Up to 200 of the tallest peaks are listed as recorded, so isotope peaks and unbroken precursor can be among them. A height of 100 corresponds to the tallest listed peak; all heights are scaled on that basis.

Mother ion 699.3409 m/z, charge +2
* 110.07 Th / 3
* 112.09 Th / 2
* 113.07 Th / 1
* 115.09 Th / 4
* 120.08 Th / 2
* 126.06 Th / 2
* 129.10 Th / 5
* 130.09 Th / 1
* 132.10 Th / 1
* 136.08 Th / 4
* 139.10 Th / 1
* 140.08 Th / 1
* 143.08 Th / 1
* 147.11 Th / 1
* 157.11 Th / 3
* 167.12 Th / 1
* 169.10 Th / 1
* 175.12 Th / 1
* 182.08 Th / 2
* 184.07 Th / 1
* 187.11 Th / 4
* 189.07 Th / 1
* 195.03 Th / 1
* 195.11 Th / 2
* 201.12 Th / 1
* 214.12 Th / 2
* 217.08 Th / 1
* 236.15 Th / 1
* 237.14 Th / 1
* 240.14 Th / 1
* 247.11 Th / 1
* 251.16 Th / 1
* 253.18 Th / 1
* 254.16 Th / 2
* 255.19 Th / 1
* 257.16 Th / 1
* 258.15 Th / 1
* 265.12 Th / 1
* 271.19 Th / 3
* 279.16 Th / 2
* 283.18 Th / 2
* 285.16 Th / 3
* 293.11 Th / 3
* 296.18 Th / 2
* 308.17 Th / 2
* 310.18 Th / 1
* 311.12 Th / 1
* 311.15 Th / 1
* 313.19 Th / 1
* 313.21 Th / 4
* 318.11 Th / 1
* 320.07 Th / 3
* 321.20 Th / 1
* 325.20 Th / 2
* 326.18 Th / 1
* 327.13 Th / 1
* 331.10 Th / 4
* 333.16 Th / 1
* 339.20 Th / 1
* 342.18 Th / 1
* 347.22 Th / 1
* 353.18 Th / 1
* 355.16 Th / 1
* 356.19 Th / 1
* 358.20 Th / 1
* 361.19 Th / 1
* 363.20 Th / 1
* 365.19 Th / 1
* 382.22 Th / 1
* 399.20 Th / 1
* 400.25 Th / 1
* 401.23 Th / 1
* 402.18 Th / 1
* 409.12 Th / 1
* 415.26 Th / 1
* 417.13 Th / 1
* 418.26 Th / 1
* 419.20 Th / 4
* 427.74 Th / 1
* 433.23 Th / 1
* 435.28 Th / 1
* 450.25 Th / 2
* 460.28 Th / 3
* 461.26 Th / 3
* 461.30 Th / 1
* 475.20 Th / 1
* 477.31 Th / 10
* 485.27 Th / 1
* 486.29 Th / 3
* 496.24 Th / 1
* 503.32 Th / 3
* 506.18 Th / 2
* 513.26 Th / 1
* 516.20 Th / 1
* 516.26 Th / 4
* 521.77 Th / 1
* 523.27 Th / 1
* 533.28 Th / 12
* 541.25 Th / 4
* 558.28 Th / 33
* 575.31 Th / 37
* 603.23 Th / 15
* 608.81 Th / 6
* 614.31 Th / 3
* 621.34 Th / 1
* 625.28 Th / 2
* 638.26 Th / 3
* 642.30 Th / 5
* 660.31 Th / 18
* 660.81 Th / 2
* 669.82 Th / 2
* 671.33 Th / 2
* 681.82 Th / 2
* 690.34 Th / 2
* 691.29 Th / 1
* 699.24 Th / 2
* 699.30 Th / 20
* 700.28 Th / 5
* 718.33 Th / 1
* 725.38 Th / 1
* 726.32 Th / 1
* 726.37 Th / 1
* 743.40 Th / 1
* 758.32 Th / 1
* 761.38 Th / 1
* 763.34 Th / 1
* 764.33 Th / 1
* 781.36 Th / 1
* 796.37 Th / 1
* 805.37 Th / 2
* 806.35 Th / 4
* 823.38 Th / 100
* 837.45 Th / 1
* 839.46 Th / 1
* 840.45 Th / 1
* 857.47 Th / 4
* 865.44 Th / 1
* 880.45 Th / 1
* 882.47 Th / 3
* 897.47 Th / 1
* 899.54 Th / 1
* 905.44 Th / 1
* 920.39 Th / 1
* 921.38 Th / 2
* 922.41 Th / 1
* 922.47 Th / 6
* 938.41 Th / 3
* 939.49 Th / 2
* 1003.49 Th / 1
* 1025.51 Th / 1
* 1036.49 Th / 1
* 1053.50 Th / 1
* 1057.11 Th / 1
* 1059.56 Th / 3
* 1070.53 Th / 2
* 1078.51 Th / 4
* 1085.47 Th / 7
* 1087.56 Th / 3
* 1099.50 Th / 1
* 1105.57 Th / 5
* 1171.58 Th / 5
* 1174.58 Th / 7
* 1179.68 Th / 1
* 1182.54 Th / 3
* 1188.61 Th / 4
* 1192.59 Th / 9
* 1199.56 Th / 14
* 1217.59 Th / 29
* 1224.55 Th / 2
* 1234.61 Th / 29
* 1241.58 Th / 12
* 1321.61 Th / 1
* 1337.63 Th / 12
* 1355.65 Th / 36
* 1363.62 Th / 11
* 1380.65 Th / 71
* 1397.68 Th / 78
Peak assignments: y1 +Y at 182.08 | y2 +E at 311.12 | y6 at 726.32 | y7 +P at 823.38 | y8 +D at 938.41 | y9 +F at 1085.47 | y10 +R at 1241.58 | b2 +RR at 313.21 | b3 +F at 460.28 | b4 +D at 575.31 | b6 +PA at 743.40 | b7++ +R at 450.25 | b9 +GM at 1087.56 | b10++ +E at 608.81 | y2-H2O at 293.11 | y5-NH3 at 638.26 | y7-H2O at 805.37 | y7-NH3 at 806.35 | y8-H2O at 920.39 | y8-NH3 at 921.38 | y10-NH3 at 1224.55 | b2-NH3 at 296.18 | b4-NH3 at 558.28 | b6-H2O at 725.38 | b6-NH3 at 726.37 | b6-H2O++ at 363.20 | b7-NH3 at 882.47 | b8-NH3 at 939.49 | b9-NH3 at 1070.53 | a9 at 1059.56 | precursor-H2O++ at 690.34 | precursor at 1397.68 | int. GME at 318.11 | int. PAR at 325.20 | int. PARG at 382.22 | int. RFD at 419.20 | int. PARGM at 513.26 | int. RFDP at 516.26 | int. PARGME at 642.30 | immonium R-NH3 at 112.09 | immonium F at 120.08 | immonium Y at 136.08
Possible peptides:
1) RRFDPARGMEY (confidence 99%)
PTMs: none | Calculated monoisotopic mass: 1396.6670 Da | Mass error: +0.2 ppm | Cleavages seen: 9 of 10 | Stretches of unproven order: G8-M9

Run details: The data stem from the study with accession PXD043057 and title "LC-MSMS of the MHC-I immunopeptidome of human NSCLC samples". Source organism: Homo sapiens. Proteogenomic study of the MHC class I immunopeptidome of primary non-small cell lung cancer tumors, using sample-specific RNA-seq databases to identify MHC I-associated peptides and classify them as mutated or unmutated tumor antigens. All runs are tumor samples from individual patients, some injected twice, with no treatment or control groups. Sample details: material: lung tumor tissue; clinical group: non-small cell lung carcinoma; extract: MHC class I immunoprecipitation (W6/32), eluted peptides. No protease digestion was performed before the peptides were measured. Recorded on orbitrap.